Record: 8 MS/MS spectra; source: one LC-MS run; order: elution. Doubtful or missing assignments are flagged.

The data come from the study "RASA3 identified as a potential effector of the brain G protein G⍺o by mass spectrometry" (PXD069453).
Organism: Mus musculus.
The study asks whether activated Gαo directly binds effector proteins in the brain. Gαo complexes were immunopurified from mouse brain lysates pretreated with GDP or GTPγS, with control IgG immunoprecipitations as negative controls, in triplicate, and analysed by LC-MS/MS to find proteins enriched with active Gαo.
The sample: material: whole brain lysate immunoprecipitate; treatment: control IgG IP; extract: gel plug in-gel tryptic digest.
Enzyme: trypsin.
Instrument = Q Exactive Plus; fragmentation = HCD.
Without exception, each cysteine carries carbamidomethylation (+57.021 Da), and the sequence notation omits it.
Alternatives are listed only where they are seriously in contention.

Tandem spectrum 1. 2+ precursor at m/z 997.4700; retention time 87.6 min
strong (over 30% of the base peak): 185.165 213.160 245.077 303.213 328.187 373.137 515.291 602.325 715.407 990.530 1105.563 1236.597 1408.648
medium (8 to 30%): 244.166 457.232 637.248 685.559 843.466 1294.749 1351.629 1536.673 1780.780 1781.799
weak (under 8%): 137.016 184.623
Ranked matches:
1. IVDEQGDMDFQISPDRK picked at isotope +1 (confidence 99%)
Mods: none
Formula: C84H133N23O31S
Neutral mass: 1992.925 Da (M+1 peak)
Fragment ions: 185.165 is a2 | 213.160 is b2 | 245.077 is int DE | 303.213 is y2 | 328.187 is b3 | 373.137 is int DEQ | 457.232 is b4 | 515.291 is y4 | 602.325 is y5 | 715.407 is y6 | 843.466 is y7 | 990.530 is y8 | 1105.563 is y9 | 1236.597 is y10 | 1351.629 is y11 | 1408.648 is y12 | 1780.780 is y15

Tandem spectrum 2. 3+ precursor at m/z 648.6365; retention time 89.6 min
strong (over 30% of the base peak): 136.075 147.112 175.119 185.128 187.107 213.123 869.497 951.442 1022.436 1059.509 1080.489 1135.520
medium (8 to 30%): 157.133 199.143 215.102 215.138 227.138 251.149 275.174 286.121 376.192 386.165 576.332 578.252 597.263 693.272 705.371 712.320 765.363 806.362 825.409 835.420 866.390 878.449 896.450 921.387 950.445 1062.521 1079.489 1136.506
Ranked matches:
1. (+42.01)-VASGSDLHLTDIDSDSNR (confidence 85%)
Mods: acetylation on the N-terminus
Formula: C78H126N24O34
Neutral mass: 1942.888 Da
Fragment ions: 175.119 is y1 | 185.128 is a2 | 213.123 is b2 | 376.192 is y3 | 578.252 is y5 | 693.272 is y6 | 806.362 is y7 | 866.390 is y16^2 | 921.387 is y8 | 1022.436 is y9 | 1135.520 is y10

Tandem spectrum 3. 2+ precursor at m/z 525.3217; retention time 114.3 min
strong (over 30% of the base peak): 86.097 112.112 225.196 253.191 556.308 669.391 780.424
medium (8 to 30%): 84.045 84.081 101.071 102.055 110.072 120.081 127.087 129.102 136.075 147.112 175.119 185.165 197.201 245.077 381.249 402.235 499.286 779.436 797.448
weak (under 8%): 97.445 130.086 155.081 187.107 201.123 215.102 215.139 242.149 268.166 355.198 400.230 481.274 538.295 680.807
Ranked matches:
1. (+26.02)-ILQLGPPGTK (confidence 80%)
Neutral mass: 1048.629 Da
Fragment ions: 84.045 is Imm-Q-17 | 84.081 is Imm-K-17 | 86.097 is Imm-L/I | 101.071 is Imm-Q | 112.112 is a1 | 127.087 is int GP-28 | 129.102 is y1-18 | 130.086 is y1-17 | 147.112 is y1 | 155.081 is int GP | 225.196 is a2 | 242.149 is int LQ | 253.191 is b2 | 268.166 is int LGP | 381.249 is b3 | 402.235 is y4 | 481.274 is y5-18 | 499.286 is y5 | 538.295 is y6-18 | 556.308 is y6 | 669.391 is y7 | 779.436 is y8-18 | 780.424 is y8-17 | 797.448 is y8

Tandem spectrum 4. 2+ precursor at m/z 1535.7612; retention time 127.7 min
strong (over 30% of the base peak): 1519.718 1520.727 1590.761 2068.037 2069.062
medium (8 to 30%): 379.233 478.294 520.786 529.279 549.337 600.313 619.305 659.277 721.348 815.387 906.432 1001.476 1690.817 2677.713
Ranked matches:
1. SALWAAQSDAPPLAVAPTASDAASVTGEQASK picked at isotope +2 (confidence 60%)
Neutral mass: 3069.508 Da (M+2 peak)
Fragment ions: 379.233 is int APPL | 529.279 is b5 | 549.337 is int PPLAVA | 600.313 is b6 | 619.305 is y6 | 1001.476 is b10 | 1519.718 is y16 | 1520.727 is y16 iso1 | 1590.761 is y17 | 2068.037 is y22

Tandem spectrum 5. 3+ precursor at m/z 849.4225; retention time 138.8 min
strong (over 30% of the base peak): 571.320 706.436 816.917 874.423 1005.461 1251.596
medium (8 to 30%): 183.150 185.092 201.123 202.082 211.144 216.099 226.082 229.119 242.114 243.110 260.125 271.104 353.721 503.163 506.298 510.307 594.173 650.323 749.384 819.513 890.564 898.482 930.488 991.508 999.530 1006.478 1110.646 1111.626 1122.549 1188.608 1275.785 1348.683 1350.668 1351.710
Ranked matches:
1. IDN(+0.98)QSQPLGNKVEMEIVNM(+15.99)LEK (confidence 45%)
2. IDNQSQPLGNKVEMEIVNM(+15.99)LEK picked at isotope +1 (confidence 15%)
3. IDNQ(+0.98)SQPLGNKVEMEIVNM(+15.99)LEK (confidence 15%)
4. IDNQSQ(+0.98)PLGNKVEMEIVNM(+15.99)LEK (confidence 10%)
Neutral mass: 2545.246 Da
Fragment ions (top candidate): 201.123 is a2 | 229.119 is b2 | 260.125 is y4-17^2 | 510.307 is int PLGNK | 650.323 is y5 | 749.384 is y6 | 816.917 is y14-17^2 | 898.482 is y16-64^2 | 930.488 is y16^2 | 991.508 is y8 | 1122.549 is y9 | 1251.596 is y10 | 1350.668 is y11

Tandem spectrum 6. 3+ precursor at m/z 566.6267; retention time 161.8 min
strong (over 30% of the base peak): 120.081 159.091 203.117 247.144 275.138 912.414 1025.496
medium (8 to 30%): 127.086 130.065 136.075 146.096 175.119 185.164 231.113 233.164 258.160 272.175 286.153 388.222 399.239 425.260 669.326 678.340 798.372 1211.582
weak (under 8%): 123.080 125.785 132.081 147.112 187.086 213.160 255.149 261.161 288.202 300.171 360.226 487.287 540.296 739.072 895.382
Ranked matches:
1. (+26.02)-TFLVWINEEDHLR (confidence 80%)
Neutral mass: 1696.858 Da
Fragment ions: 120.081 is Imm-F | 159.091 is Imm-W | 175.119 is y1 | 185.164 is int LV-28 | 213.160 is int LV | 233.164 is int FL-28 | 247.144 is a2 | 258.160 is int VW-28 | 261.161 is int FL | 272.175 is int WI-28 | 275.138 is b2 | 286.153 is int VW | 288.202 is y2 | 300.171 is int WI | 360.226 is a3 | 388.222 is b3 | 399.239 is int LVW | 425.260 is y3 | 487.287 is b4 | 669.326 is y5 | 798.372 is y6 | 895.382 is y7-17 | 912.414 is y7 | 1025.496 is y8 | 1211.582 is y9

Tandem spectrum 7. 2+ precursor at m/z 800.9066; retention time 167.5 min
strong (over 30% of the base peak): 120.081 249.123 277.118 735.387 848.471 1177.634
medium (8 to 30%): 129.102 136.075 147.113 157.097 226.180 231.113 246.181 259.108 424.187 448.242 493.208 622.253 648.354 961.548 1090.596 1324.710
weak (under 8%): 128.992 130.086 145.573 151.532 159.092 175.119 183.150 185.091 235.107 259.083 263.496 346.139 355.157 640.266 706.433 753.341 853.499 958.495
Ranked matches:
1. (+42.01)-SFFSEIISSISDVK (confidence 85%)
Mods: acetylation on the N-terminus
Formula: C73H113N15O25
Neutral mass: 1599.799 Da
Fragment ions: 120.081 is Imm-F | 129.102 is y1-18 | 130.086 is y1-17 | 147.113 is y1 | 235.107 is int FS | 246.181 is y2 | 249.123 is a2 | 259.108 is b2-18 | 277.118 is b2 | 424.187 is b3 | 448.242 is y4 | 493.208 is b4-18 | 622.253 is b5-18 | 640.266 is b5 | 648.354 is y6 | 735.387 is y7 | 753.341 is b6 | 848.471 is y8 | 961.548 is y9 | 1090.596 is y10 | 1177.634 is y11 | 1324.710 is y12

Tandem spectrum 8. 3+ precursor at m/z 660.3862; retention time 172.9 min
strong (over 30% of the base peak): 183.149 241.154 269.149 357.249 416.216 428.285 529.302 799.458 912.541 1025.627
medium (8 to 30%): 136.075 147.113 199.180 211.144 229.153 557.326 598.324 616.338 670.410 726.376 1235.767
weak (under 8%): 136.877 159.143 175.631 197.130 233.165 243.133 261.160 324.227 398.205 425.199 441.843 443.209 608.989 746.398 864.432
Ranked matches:
1. (+26.02)-EIFLSQPILLELEAPLK (confidence 90%)
Mods: an acetaldehyde adduct on the N-terminus
Neutral mass: 1978.137 Da
Fragment ions: 147.113 is y1 | 183.149 is int PI-28 | 211.144 is int PI | 233.165 is int IF-28 | 241.154 is a2 | 243.133 is int LE | 261.160 is int IF | 269.149 is b2 | 324.227 is int PIL | 357.249 is y3 | 398.205 is b3-18 | 416.216 is b3 | 428.285 is y4 | 529.302 is b4 | 557.326 is y5 | 598.324 is b5-18 | 616.338 is b5 | 670.410 is y6 | 726.376 is b6-18 | 799.458 is y7 | 912.541 is y8 | 1025.627 is y9 | 1235.767 is y11